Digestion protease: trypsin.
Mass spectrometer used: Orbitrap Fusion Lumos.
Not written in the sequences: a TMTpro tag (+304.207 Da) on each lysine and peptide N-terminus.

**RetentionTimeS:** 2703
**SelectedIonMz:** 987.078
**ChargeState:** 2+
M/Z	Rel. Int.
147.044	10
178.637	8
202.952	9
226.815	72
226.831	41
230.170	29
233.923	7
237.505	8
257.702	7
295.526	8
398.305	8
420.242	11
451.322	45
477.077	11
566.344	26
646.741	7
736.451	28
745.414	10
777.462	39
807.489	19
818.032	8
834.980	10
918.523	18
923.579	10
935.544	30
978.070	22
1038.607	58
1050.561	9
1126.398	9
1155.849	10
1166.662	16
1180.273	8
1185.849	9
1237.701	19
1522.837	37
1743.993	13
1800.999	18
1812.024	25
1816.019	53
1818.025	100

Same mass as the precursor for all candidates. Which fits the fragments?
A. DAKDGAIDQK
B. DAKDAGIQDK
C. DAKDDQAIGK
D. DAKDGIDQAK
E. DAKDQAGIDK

The answer is DAKDQAGIDK, option E. Matched fragment ions of the b and y series: 10 for A, 11 for B, 8 for C, 8 for D and 13 for E.

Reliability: 99%
Peak identities:
b1: 420.24
y1: 451.32
y2: 566.34
y4: 736.45
y9 2+: 777.46
y5: 807.49
y6-NH3: 918.52
b3: 923.58
y6: 935.54
precursor-H2O 2+: 978.07
b4: 1038.61
y7: 1050.56
b5: 1166.66
b6: 1237.70
b9: 1522.84